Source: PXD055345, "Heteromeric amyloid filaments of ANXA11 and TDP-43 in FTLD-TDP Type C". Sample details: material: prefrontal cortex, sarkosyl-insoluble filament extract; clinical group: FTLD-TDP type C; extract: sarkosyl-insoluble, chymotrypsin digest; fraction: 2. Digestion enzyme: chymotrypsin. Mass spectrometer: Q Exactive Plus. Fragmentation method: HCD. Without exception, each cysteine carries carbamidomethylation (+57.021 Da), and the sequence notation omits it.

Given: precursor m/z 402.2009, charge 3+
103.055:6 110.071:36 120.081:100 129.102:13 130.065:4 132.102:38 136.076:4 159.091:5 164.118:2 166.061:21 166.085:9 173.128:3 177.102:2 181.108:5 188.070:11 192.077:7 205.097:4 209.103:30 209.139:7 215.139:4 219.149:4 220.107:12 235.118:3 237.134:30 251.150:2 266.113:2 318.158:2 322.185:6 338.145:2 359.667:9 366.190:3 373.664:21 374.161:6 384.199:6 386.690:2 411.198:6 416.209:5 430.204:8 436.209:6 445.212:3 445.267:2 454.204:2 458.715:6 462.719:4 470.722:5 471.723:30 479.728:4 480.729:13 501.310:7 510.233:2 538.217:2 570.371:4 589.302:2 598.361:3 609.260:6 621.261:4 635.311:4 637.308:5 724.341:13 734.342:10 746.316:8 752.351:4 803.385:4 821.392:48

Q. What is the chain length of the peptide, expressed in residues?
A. 9 residues in total.

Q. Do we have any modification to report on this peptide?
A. No.

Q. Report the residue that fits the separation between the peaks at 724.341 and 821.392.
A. The two peaks differ by 97.051; this matches proline (P), residue mass 97.053.

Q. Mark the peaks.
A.
y1 +W: 205.097
y4 +FRE: 637.308
y5 +S: 724.341
y6 +P: 821.392
y6²⁺: 411.198
y7²⁺ +H: 479.728
b3 +FVH: 384.199
y6-H2O: 803.385
y7-H2O²⁺: 470.722
b3-H2O: 366.190
a2: 219.149
Imm-H: 110.071
Imm-F: 120.081
Imm-W: 159.091

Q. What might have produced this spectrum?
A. FVHPSFREW (99%)

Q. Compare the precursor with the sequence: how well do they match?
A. The mass error is -1.4 ppm, as the calculated m/z is 402.2015.

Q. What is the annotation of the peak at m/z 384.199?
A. m/z 384.199 is identified as b3, representing the first 3 residues (FVH), charge 1+.

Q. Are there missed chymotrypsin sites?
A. 2, namely after F1 and F6.

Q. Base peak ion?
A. mz=120.081; ion=Imm-F; description=the immonium ion of phenylalanine